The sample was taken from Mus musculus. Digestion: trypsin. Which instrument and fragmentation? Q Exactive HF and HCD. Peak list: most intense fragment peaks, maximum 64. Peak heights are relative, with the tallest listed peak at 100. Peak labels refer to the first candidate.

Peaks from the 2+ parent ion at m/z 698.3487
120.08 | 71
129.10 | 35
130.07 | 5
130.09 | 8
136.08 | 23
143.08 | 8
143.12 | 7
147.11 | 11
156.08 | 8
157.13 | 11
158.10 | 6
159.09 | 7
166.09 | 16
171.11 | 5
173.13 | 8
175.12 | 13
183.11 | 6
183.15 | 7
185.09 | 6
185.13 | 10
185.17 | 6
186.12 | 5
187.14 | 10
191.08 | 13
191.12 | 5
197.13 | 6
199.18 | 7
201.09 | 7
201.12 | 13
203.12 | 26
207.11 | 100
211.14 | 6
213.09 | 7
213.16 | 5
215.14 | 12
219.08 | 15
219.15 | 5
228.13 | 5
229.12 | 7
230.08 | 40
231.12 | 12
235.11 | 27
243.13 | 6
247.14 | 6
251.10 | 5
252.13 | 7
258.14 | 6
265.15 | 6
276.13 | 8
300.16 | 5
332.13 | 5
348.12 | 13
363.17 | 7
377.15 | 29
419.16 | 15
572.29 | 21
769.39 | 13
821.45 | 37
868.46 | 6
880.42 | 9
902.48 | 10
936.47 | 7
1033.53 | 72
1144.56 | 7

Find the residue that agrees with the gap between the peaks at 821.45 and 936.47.
The gap is 115.02, which matches aspartate (D), residue mass 115.03.

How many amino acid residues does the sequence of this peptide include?
It contains 12 residues.

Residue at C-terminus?
Phenylalanine [F].

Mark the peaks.
- y1 +F, 166.09
- y2 +V, 265.15
- y7, 821.45
- y8 +D, 936.47
- y9 +P, 1033.53
- b2 +SF, 235.11
- b3 +Q, 363.17
- y2-H2O, 247.14
- y10-NH3, 1144.56
- y10-H2O 2+, 572.29
- a2, 207.11
- int(PD-CO), 185.09
- int(EV-CO), 201.12
- int(PD), 213.09
- int(IE-CO), 215.14
- int(EV), 229.12
- int(IE), 243.13
- int(FQ), 276.13
- immonium F, 120.08

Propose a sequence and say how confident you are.
1) SFQPDTGRIEVF: secure